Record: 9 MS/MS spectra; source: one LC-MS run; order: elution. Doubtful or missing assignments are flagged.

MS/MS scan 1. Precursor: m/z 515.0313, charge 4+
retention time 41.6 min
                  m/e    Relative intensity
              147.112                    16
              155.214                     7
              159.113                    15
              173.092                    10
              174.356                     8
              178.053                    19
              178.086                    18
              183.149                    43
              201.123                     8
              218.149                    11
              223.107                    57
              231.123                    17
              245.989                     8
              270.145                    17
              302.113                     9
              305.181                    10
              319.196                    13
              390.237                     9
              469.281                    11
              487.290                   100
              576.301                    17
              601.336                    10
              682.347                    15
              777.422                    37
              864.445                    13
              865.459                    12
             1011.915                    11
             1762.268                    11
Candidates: {"KHDTSLKPISVSYNPATAK": "probable, 90%"}
Elemental formula: C91H149N25O29
Theoretical neutral mass: 2056.0953 Da
Matched intensity: 40%
Specificity: one end was not made by the enzyme
Order taken from the database: K1-L6, K7-Y13
Assigned peaks: {"y1": 147.11, "y2": 218.15, "y3": 319.20, "y4": 390.24, "y5": 487.29, "y6": 601.34, "b6": 682.35, "y2-NH3": 201.12, "y5-H2O": 469.28, "internal PAT": 270.15}

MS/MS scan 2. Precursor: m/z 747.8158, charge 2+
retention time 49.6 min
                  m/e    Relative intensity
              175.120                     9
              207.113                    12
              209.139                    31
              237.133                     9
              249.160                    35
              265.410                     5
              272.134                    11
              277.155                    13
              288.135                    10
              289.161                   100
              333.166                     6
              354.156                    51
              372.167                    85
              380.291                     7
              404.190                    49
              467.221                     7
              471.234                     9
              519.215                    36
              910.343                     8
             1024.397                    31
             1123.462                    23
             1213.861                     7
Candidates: {"YHAENYSPEDNR": "possible, 60%"}
Assigned peaks: {"y1": 175.12, "y2": 289.16, "y3": 404.19, "y9": 1123.46, "b3": 372.17, "y2-NH3": 272.13, "b3-H2O": 354.16}

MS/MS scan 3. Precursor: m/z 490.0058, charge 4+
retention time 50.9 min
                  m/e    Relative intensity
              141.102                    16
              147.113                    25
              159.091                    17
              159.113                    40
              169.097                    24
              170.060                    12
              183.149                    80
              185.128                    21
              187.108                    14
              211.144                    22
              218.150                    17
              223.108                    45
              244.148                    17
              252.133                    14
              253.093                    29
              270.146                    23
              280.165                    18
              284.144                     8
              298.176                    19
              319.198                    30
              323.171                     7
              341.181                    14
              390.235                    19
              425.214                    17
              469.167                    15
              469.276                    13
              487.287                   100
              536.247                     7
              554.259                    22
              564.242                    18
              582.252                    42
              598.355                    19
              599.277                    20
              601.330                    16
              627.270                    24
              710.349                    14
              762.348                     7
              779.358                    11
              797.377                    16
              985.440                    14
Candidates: {"[+27.9949]-HDTSLKPISVSYNPATAK": "possible, 50%", "HDTS[+27.9949]LKPISVSYNPATAK": "unlikely, 20%", "HDT[+27.9949]SLKPISVSYNPATAK": "unlikely, 15%"}
The fragments leave the site open.
Assigned peaks for the first candidate: {"y1": 147.11, "y2": 218.15, "y3": 319.20, "y4": 390.24, "y5": 487.29, "y5++": 244.15, "y6": 601.33, "b4": 469.17, "b5": 582.25, "b6": 710.35, "y4-NH3++": 187.11, "y5-H2O": 469.28, "b5-H2O": 564.24, "a2": 253.09, "a5": 554.26, "internal PA-CO": 141.10, "internal PA": 169.10, "internal PI-CO": 183.15, "internal PI": 211.14, "internal PAT-H2O": 252.13, "internal PAT": 270.15, "internal PIS-H2O": 280.17, "internal PIS": 298.18, "internal PATA": 341.18}

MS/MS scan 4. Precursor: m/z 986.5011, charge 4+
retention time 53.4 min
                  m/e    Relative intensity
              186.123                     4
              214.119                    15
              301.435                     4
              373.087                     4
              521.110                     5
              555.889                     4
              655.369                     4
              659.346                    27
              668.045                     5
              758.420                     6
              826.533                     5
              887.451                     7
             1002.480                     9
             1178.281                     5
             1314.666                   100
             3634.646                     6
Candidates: {"HPSNSIIIEQPSALTHSM[+15.9949]DLKQPSELEPLLPSSDSK isolated at M+1": "possible, 55%", "DLEDESTPIVKLGDASIAAPFTSKLSSIQC[+57.0215]IC[+57.0215]HVIK": "unlikely, 5%"}
The fragments do not clearly separate these candidates.
Assigned peaks for the first candidate: {"y12": 1314.67}

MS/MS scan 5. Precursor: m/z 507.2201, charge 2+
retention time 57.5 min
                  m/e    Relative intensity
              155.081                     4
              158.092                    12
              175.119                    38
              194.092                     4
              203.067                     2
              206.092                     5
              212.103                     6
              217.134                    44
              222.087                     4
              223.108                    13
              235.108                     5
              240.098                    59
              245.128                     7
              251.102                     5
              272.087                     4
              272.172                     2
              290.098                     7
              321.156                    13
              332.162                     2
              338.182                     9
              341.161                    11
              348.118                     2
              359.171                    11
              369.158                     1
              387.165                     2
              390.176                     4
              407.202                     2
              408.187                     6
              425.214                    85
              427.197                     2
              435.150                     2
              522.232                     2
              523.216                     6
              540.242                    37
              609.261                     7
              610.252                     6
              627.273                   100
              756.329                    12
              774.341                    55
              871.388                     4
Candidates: {"[+27.9949]-GGPFSDSYR": "probable, 90%"}
Elemental formula: C44H60N12O16
Theoretical neutral mass: 1012.4250 Da
Matched intensity: 95%
Order taken from the database: G1-G2
Assigned peaks: {"y1": 175.12, "y2": 338.18, "y3": 425.21, "y4": 540.24, "y5": 627.27, "y6": 774.34, "y7": 871.39, "b3": 240.10, "b4": 387.17, "y1-NH3": 158.09, "y2-NH3": 321.16, "y3-H2O": 407.20, "y3-NH3": 408.19, "y4-H2O": 522.23, "y4-NH3": 523.22, "y5-H2O": 609.26, "y5-NH3": 610.25, "y6-H2O": 756.33, "y7-H2O++": 427.20, "b3-H2O": 222.09, "b4-H2O": 369.16, "a3": 212.10, "a4": 359.17, "internal GP": 155.08, "internal SD": 203.07, "internal PF-CO": 217.13, "internal SY-CO": 223.11, "internal FS": 235.11, "internal PF": 245.13, "internal SY": 251.10, "internal SDS-H2O": 272.09, "internal SDS": 290.10, "internal PFS": 332.16}

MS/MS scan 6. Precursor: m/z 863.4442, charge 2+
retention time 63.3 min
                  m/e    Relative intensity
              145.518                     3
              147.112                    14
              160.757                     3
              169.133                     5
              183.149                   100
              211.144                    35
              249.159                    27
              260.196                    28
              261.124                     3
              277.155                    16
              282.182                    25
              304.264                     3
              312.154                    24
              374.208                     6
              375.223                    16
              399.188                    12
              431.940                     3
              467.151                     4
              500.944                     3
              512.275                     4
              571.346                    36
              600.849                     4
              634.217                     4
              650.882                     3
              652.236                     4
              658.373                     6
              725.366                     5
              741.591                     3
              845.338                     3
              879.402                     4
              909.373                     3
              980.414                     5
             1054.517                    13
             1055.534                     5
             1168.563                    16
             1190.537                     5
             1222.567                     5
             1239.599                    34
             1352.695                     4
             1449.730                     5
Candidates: {"LYPIANGN[-17.0265]NQSPVDIK": "unlikely, 30%", "LYPIANGNN[-17.0265]QSPVDIK": "unlikely, 30%", "LYPIANGNNQ[-17.0265]SPVDIK": "unlikely, 10%"}
The fragments leave the site open.
Assigned peaks for the first candidate: {"y1": 147.11, "y2": 260.20, "y3": 375.22, "y5": 571.35, "y6": 658.37, "y10": 1054.52, "y11": 1168.56, "y12": 1239.60, "y13": 1352.70, "y14": 1449.73, "y14++": 725.37, "b2": 277.16, "b3": 374.21, "y12-NH3": 1222.57, "a2": 249.16, "internal PI-CO": 183.15, "internal PI": 211.14, "internal YP": 261.12, "internal PIA": 282.18, "internal PVD": 312.15, "internal SPVD": 399.19}

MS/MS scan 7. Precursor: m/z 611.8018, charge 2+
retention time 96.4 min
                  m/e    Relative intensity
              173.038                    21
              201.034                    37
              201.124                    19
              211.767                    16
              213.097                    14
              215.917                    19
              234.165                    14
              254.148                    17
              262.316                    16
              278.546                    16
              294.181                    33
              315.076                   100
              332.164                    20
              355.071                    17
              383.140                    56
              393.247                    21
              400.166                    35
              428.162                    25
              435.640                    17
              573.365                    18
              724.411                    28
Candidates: {"C[+39.9949]GNIASIMVFK": "likely, 70%"}
Assigned peaks: {"y2": 294.18, "y3": 393.25, "y6": 724.41, "b2": 201.03, "b3": 315.08, "b4": 428.16, "a2": 173.04, "a4": 400.17, "internal SI": 201.12, "internal SIM": 332.16}

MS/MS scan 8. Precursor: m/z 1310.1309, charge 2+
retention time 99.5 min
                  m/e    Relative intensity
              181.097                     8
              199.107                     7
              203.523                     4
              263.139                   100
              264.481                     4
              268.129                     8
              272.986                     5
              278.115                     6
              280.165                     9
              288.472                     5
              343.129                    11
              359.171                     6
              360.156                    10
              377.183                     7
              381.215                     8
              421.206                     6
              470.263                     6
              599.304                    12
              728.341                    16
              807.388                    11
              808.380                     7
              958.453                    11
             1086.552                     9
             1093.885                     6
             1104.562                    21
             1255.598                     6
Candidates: {"EKYSIGEPTVPSTLAEEFTYNPF": "possible, 60%"}
Assigned peaks: {"y2": 263.14, "y3": 377.18, "b3": 421.21, "b7": 807.39, "b10": 1104.56, "y3-H2O": 359.17, "y3-NH3": 360.16, "b10-H2O": 1086.55, "internal PT-H2O": 181.10, "internal PT": 199.11, "internal YN": 278.12, "internal PSTLA": 470.26, "internal PSTLAE": 599.30}

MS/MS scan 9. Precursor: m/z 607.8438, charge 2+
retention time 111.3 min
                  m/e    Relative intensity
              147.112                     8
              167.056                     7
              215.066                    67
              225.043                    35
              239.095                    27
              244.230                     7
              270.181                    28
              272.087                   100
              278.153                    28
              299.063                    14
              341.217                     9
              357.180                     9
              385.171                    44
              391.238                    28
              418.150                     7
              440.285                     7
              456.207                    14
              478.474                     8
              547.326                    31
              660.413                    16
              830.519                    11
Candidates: {"[+27.9949]-ADGLAVIGVLMK": "probable, 90%"}
Elemental formula: C54H95N13O16S
Theoretical neutral mass: 1213.6740 Da
Matched intensity: 78%
Order taken from the database: A1-D2, G8-V9
Assigned peaks: {"y1": 147.11, "y2": 278.15, "y3": 391.24, "y5": 547.33, "y6": 660.41, "y8": 830.52, "b2": 215.07, "b3": 272.09, "b4": 385.17, "b5": 456.21, "a4": 357.18, "internal VIG": 270.18, "internal GLAV": 341.22}

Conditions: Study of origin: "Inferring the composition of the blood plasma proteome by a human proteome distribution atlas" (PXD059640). Origin (species): Homo sapiens. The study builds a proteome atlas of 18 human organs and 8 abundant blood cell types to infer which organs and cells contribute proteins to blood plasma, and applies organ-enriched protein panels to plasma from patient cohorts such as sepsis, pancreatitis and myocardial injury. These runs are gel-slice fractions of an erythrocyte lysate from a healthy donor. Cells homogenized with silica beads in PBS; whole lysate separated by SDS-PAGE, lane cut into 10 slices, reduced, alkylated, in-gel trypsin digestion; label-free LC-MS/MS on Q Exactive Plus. Protein digestion was performed with trypsin. Dissociation method: HCD.